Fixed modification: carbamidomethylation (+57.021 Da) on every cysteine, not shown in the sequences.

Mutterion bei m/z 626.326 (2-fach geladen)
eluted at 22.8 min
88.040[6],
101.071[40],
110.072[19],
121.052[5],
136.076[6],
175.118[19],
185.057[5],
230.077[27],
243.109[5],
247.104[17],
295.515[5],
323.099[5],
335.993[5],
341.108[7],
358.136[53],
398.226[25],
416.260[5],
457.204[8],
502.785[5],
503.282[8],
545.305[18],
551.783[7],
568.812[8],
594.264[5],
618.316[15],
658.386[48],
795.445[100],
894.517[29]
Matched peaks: {"a(1)": 88.040, "immonium Q": 101.071, "immonium H": 110.072, "y(1)": 175.118, "b(2)": 230.077, "internal NQ": 243.109, "b(3)-NH3": 341.108, "b(3)": 358.136, "y(6)++": 398.226, "y(3)": 416.260, "b(4)": 457.204, "y(8)-H2O++": 502.785, "y(8)-NH3++": 503.282, "y(4)": 545.305, "y(9)++": 568.812, "b(5)": 594.264, "y(5)": 658.386, "y(6)": 795.445, "y(7)": 894.517}
Assignment: DNQVHLEQLR (0.99)
Mods: none; Elemental formula: C52H86N18O18; Calculated mass: 1250.6367 Da; Matched intensity: 86%; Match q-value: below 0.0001; Protein match: Chemoreceptor McpA (mcpA, Q00986); Protein positions: 262-271; Neutral mass: 1250.637 Da

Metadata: Derived from Caulobacter vibrioides. Conditions of this sample: strain: NA1000 derivative; material: cells; extract: anti-FLAG co-immunoprecipitation after formaldehyde crosslinking. The peptides come from proteins digested with trypsin. The instrument in this experiment was Q Exactive Plus; ions were fragmented by HCD.